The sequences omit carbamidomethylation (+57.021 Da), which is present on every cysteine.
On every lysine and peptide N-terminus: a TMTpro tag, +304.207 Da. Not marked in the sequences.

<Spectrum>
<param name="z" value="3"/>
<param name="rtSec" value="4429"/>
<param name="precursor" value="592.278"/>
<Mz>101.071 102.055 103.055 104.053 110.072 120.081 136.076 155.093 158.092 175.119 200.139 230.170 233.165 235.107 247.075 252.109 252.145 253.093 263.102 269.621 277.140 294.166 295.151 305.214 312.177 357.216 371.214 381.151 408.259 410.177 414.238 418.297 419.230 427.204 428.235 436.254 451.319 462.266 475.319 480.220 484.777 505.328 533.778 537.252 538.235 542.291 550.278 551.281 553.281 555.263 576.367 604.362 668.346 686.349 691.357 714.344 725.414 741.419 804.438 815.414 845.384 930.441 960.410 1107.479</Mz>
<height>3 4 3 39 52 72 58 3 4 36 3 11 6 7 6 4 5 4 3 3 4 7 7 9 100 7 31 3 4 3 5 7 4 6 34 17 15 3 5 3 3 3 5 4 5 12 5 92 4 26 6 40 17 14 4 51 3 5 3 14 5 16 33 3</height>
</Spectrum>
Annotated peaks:
175.119: y1 +R
312.177: y2 +H
427.204: y3 +D
555.263: y4 +Q
668.346: y5 +I
815.414: y6 +F
930.441: y7 +D
436.254: b1 +M
551.281: b2 +D
714.344: b3 +Y
845.384: b4 +M
960.410: b5 +D
1107.479: b6 +F
158.092: y1-NH3
294.166: y2-H2O
295.151: y2-NH3
410.177: y3-NH3
537.252: y4-H2O
538.235: y4-NH3
269.621: y4-NH3++
408.259: a1
686.349: a3
235.107: internal DF-CO
247.075: internal MD
253.093: internal DH
263.102: internal DF
381.151: internal QDH
101.071: Q immonium
104.053: M immonium
110.072: H immonium
120.081: F immonium
136.076: Y immonium
305.214: tag ion
Top hit: MDYMDFIQDHR, probability 99%
Modifications: only the fixed ones; Formula: C71[13C]7H116N18[15N]2O23S2; Monoisotopic mass: 1773.8139 Da; Matched intensity: 74%; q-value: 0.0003; Residues the ladder does not order: none

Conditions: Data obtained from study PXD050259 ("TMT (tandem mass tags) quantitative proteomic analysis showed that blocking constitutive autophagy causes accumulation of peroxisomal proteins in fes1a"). The material is from Arabidopsis thaliana. Experimental condition: material: seedlings; medium: MS solid medium. Digest: trypsin. How were the spectra acquired? On Q Exactive HF, using HCD.